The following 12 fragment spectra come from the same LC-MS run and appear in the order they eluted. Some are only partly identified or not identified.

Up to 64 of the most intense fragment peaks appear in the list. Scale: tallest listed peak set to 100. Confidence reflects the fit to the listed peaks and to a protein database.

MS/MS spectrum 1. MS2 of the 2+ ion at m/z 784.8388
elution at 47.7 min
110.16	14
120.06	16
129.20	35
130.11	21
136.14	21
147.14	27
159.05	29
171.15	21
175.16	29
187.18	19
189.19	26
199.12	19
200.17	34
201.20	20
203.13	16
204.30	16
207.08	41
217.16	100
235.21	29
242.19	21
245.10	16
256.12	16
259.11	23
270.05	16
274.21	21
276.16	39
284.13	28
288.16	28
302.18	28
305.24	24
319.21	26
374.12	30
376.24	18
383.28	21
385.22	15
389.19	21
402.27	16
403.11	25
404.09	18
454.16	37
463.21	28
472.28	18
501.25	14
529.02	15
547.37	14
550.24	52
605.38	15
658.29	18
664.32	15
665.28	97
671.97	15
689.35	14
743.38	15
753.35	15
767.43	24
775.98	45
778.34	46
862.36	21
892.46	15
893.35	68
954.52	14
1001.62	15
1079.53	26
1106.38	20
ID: TDADSWDIN(deam)SSAGTK
Confidence in the match: secure
Identified fragments:
* 147.14 = y1
* 159.05 = imm W
* 199.12 = b2-18
* 217.16 = b2
* 270.05 = b3-18
* 288.16 = b3 or y3-17
* 305.24 = y3
* 376.24 = y4
* 403.11 = b4
* 463.21 = y5
* 550.24 = y6
* 658.29 = b6-18
* 665.28 = y7
* 775.98 = parent-18^2+
* 778.34 = y8
* 893.35 = y9
* 1079.53 = y10
* 1106.38 = b10

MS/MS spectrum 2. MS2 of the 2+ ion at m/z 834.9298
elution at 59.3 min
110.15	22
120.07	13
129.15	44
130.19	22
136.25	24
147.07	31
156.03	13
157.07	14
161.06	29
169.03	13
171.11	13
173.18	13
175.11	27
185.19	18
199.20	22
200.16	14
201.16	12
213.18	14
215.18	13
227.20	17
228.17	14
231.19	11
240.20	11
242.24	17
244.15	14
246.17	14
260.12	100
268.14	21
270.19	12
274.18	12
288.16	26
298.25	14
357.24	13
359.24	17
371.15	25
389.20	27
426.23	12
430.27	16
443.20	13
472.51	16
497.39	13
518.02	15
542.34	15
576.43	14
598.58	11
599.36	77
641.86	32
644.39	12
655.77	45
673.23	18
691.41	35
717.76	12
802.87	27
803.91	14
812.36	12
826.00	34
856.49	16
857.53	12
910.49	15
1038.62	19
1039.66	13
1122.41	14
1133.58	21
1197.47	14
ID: (cam)-MVTFHTNHGDIVIK
Confidence in the match: uncertain
Lower-ranked matches: M(cam)VTFHTNHGDIVIK - outside chance
The fragments leave the site open.
Identified fragments, taking the likeliest candidate:
* 110.15 = imm H
* 120.07 = imm F
* 129.15 = y1-18
* 147.07 = y1
* 161.06 = a1
* 242.24 = y2-18
* 260.12 = a2 or y2
* 270.19 = b2-18
* 288.16 = b2
* 359.24 = y3
* 371.15 = b3-18
* 389.20 = b3
* 599.36 = b10^2+
* 644.39 = y6
* 655.77 = b11^2+
* 673.23 = b5
* 691.41 = y12^2+
* 826.00 = parent-18^2+
* 1133.58 = y10
* 1197.47 = b10

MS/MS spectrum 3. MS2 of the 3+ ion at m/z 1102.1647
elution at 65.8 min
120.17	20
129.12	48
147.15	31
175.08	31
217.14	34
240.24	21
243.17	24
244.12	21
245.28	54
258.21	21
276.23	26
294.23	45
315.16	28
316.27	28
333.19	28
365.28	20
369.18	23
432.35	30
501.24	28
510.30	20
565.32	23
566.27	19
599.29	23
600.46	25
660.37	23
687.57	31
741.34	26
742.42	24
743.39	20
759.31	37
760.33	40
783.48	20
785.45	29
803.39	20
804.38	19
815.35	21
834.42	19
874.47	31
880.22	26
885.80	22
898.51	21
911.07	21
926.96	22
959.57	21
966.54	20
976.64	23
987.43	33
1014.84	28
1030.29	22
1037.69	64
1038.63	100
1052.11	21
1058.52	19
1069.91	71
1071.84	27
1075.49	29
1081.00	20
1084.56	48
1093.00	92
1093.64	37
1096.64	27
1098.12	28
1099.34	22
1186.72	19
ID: DEADEKDAIATVNKQEDANFSNNAM(ox)AEAFK as its M+2 isotope
Confidence in the match: favoured
Lower-ranked matches: DEADEKDAIATVNKQEDANFSNN(deam)AM(ox)AEAFK as its M+1 isotope - outside chance
A deamidated peptide is hard to tell from a heavier isotope of the unmodified one.
Identified fragments, taking the likeliest candidate:
* 120.17 = imm F
* 129.12 = y1-18
* 147.15 = y1
* 217.14 = a2
* 245.28 = b2
* 276.23 = y2-18
* 294.23 = y2
* 365.28 = y3
* 565.32 = y5
* 660.37 = a6
* 783.48 = y7
* 803.39 = b7
* 815.35 = b15^2+
* 834.42 = y23^3+
* 874.47 = b8
* 987.43 = b9
* 1058.52 = b10

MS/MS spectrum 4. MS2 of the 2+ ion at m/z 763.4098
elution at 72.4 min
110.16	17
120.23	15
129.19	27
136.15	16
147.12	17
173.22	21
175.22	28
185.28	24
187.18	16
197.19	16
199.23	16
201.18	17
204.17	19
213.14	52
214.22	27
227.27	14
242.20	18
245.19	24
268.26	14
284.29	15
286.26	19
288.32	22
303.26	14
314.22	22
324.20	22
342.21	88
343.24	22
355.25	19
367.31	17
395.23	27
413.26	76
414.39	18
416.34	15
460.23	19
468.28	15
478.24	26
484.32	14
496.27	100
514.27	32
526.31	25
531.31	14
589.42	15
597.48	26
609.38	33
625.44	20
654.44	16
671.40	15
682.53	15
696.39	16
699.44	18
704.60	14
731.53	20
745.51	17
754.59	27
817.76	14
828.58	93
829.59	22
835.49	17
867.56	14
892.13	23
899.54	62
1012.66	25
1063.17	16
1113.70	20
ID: (+26)-EGEATLAPSLDLVGK
Confidence in the match: probable
Identified fragments:
* 129.19 = y1-18
* 147.12 = y1
* 187.18 = y2-17
* 204.17 = y2
* 213.14 = b2
* 286.26 = y3-17
* 303.26 = y3
* 314.22 = a3
* 324.20 = b3-18
* 342.21 = b3
* 395.23 = b4-18
* 413.26 = b4
* 414.39 = b4 isotope
* 416.34 = y4
* 496.27 = b5-18
* 514.27 = b5
* 531.31 = y5
* 609.38 = b6-18
* 731.53 = y7
* 754.59 = parent-18^2+
* 828.58 = y8
* 829.59 = y8 isotope
* 899.54 = y9
* 1012.66 = y10
* 1113.70 = y11

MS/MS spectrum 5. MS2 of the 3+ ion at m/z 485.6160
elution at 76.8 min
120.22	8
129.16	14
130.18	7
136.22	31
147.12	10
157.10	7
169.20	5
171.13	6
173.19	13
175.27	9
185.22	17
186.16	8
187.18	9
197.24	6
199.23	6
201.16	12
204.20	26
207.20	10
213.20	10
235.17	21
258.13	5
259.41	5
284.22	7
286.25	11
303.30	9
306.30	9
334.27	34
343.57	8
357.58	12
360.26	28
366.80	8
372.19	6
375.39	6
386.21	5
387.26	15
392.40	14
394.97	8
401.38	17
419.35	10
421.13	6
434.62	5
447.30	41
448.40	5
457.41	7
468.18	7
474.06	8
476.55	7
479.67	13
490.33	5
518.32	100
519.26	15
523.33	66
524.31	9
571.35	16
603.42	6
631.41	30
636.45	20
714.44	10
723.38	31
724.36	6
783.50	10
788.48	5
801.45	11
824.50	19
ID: (+26)-HAVIALTSIYGVGK
Confidence in the match: favoured
Identified fragments:
* 129.16 = y1-18
* 147.12 = y1
* 187.18 = y2-17
* 204.20 = y2
* 207.20 = a2
* 235.17 = b2
* 286.25 = y3-17
* 303.30 = y3
* 306.30 = a3
* 334.27 = b3
* 360.26 = y4
* 366.80 = b7^2+
* 401.38 = b8-18^2+
* 419.35 = a4
* 447.30 = b4
* 448.40 = b4 isotope
* 479.67 = parent-18^3+
* 490.33 = a5
* 518.32 = b5
* 519.26 = b5 isotope
* 523.33 = y5
* 524.31 = y5 isotope
* 603.42 = a6
* 631.41 = b6
* 636.45 = y6
* 714.44 = b7-18
* 723.38 = y7
* 724.36 = y7 isotope
* 824.50 = y8

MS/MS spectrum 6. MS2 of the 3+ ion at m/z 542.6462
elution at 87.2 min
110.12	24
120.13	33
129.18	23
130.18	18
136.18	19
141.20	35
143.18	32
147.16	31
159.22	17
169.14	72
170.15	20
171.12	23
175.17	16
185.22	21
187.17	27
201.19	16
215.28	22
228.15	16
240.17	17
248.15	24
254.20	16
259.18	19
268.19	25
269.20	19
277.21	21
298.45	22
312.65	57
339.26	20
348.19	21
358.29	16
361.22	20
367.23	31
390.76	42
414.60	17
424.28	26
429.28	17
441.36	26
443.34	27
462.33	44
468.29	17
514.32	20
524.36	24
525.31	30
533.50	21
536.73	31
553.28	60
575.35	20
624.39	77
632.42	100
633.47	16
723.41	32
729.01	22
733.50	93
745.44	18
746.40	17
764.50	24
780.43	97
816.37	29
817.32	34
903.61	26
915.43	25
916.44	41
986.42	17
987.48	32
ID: (+26)-LFHEAVGLTGITLTK
Confidence in the match: probable
Identified fragments:
* 110.12 = imm H
* 120.13 = imm F
* 129.18 = y1-18
* 147.16 = y1
* 248.15 = y2
* 259.18 = a2
* 277.21 = b4^2+
* 312.65 = b5^2+
* 361.22 = y3
* 367.23 = y7^2+
* 390.76 = b7^2+
* 424.28 = b3
* 462.33 = y4
* 525.31 = a4
* 536.73 = parent-18^3+
* 553.28 = b4
* 575.35 = y5
* 624.39 = b5
* 632.42 = y6
* 723.41 = b6
* 733.50 = y7
* 780.43 = b7
* 903.61 = y9

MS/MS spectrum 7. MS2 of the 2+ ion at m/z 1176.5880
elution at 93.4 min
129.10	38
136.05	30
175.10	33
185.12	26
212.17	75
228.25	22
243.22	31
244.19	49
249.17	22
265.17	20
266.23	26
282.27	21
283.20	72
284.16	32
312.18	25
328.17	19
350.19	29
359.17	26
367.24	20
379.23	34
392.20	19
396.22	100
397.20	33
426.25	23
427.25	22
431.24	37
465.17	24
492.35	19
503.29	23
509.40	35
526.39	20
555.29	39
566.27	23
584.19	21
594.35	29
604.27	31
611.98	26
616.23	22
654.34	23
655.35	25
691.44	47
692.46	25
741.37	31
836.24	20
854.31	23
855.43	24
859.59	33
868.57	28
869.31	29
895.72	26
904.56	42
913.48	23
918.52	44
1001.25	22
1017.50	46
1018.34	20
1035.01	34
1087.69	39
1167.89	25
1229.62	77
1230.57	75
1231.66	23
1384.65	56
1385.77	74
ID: EFDGYEIIPTVSSGLAQIQQR as its M+1 isotope
Confidence in the match: outside chance
Identified fragments:
* 136.05 = imm Y
* 175.10 = y1
* 249.17 = a2
* 392.20 = b3
* 431.24 = y3
* 526.39 = y4-18
* 584.19 = a5
* 611.98 = b5
* 654.34 = y5-18
* 655.35 = y5-17
* 741.37 = b6
* 836.24 = b7-18
* 854.31 = b7
* 913.48 = y8
* 1087.69 = y10
* 1167.89 = parent-17^2+
* 1384.65 = y13

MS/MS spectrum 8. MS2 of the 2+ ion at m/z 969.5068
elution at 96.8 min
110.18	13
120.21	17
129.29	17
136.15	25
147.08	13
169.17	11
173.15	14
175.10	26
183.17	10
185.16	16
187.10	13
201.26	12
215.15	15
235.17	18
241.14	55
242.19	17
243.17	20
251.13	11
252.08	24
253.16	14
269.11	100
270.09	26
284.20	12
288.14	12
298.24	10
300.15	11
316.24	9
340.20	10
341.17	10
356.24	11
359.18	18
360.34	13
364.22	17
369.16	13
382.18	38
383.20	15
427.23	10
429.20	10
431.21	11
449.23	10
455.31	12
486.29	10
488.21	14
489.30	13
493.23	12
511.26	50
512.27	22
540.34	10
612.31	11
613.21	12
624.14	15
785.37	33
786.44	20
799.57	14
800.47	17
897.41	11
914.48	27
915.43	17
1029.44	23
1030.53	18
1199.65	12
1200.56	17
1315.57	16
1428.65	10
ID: (+26)-ELLEIDGLDEPTVEALR
Confidence in the match: probable
Identified fragments:
* 175.10 = y1
* 241.14 = a2
* 251.13 = b2-18
* 269.11 = b2
* 288.14 = y2
* 359.18 = y3
* 364.22 = b3-18
* 382.18 = b3
* 488.21 = y4
* 493.23 = b4-18
* 511.26 = b4
* 512.27 = b4 isotope
* 785.37 = y7
* 786.44 = y7 isotope
* 897.41 = y8-17
* 914.48 = y8
* 915.43 = y8 isotope
* 1029.44 = y9
* 1030.53 = y9 isotope
* 1199.65 = y11

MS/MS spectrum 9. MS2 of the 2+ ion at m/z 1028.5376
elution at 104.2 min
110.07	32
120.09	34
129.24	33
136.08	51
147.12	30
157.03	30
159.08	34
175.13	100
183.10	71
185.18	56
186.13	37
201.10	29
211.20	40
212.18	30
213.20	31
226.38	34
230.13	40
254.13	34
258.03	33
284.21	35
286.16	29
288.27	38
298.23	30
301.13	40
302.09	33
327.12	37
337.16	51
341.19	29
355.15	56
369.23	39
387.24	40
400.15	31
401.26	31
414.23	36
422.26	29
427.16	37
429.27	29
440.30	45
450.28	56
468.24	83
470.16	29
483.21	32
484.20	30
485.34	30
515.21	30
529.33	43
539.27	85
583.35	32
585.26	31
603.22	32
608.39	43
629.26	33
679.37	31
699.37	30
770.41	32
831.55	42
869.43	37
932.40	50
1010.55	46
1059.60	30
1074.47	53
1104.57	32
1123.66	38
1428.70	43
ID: LN(-nh3)GSLAC(cam)AVIAAM(ox)QGAQIIR
Confidence in the match: favoured
Identified fragments:
* 175.13 = y1
* 183.10 = a2
* 211.20 = b2
* 288.27 = y2
* 337.16 = b4-18
* 355.15 = b4
* 468.24 = b5
* 529.33 = y4
* 539.27 = b6
* 679.37 = y13^2+
* 699.37 = b7
* 770.41 = b8
* 869.43 = b9
* 932.40 = y8
* 1074.47 = y10

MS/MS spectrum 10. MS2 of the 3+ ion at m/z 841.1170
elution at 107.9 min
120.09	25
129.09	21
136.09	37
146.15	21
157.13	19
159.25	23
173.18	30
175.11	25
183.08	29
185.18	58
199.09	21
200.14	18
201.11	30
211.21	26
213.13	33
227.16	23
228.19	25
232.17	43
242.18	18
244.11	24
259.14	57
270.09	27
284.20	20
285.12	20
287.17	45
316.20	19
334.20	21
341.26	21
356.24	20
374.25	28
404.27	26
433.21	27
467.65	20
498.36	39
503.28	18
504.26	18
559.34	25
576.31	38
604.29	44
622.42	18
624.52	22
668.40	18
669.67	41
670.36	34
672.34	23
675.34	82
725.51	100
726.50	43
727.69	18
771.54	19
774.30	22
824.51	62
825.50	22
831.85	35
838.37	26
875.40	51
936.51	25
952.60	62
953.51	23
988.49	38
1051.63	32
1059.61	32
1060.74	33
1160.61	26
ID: M(ox)WVLPHGVIC(cam)EMVQVGGLPILR as its M+1 isotope
Confidence in the match: secure
Identified fragments:
* 120.09 = a1
* 157.13 = y1-18
* 175.11 = y1
* 201.11 = y3^2+
* 316.20 = b2-18
* 334.20 = b2
* 433.21 = b3
* 498.36 = y4
* 668.40 = y6
* 669.67 = b11^2+
* 725.51 = y7
* 726.50 = y7 isotope
* 824.51 = y8
* 825.50 = y8 isotope
* 936.51 = b8
* 952.60 = y9
* 953.51 = y9 isotope
* 988.49 = y18^2+
* 1051.63 = y10
* 1060.74 = b19^2+

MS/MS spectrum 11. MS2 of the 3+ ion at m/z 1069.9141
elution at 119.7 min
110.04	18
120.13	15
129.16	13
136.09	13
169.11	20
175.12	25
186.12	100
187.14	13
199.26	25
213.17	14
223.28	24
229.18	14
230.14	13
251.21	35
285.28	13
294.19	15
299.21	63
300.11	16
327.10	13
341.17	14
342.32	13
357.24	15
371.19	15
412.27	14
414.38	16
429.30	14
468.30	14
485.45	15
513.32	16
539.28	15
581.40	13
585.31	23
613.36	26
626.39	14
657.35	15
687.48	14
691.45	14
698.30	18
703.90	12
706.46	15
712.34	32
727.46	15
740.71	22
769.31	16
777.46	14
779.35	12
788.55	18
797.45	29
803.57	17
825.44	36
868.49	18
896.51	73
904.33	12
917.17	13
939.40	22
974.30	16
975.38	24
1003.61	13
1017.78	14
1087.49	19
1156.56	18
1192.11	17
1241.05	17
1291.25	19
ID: GQIIDVTPTLYTVQLAGTSDKLDAFLASLR as its M+1 isotope
Confidence in the match: probable
Identified fragments:
* 120.13 = imm F
* 136.09 = imm Y
* 169.11 = b2-17
* 175.12 = y1
* 186.12 = b2
* 299.21 = b3
* 357.24 = y3-18
* 412.27 = b4
* 429.30 = y4-17
* 626.39 = b6
* 706.46 = y6
* 727.46 = b7
* 777.46 = y7
* 1003.61 = y19^2+
* 1192.11 = y22^2+
* 1241.05 = y23^2+
* 1291.25 = y24^2+

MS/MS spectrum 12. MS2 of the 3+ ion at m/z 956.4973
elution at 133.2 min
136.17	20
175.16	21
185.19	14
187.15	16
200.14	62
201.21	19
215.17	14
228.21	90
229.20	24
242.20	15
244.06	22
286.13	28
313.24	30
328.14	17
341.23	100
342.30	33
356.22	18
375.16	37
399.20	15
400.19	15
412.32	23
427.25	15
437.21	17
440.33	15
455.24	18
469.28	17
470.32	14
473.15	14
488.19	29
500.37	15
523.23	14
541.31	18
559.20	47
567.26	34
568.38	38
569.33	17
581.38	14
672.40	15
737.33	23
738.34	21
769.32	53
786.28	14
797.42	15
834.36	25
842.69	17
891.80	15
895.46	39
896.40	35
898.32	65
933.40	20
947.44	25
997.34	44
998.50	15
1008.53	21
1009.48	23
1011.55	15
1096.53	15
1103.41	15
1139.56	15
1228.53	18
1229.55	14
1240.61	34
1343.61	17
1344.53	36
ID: unidentified

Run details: The material is from Salmonella phage SPN3US. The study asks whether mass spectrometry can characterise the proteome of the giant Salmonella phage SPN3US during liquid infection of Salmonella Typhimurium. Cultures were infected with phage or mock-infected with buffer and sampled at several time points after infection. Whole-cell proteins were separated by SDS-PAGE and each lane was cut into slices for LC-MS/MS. Sample conditions: material: cells; medium: M9CA medium with glucose. The digesting enzyme was trypsin. The peptides were measured on Orbitrap Fusion Lumos. Low-resolution MS/MS; allow 0.5 m/z on fragment masses.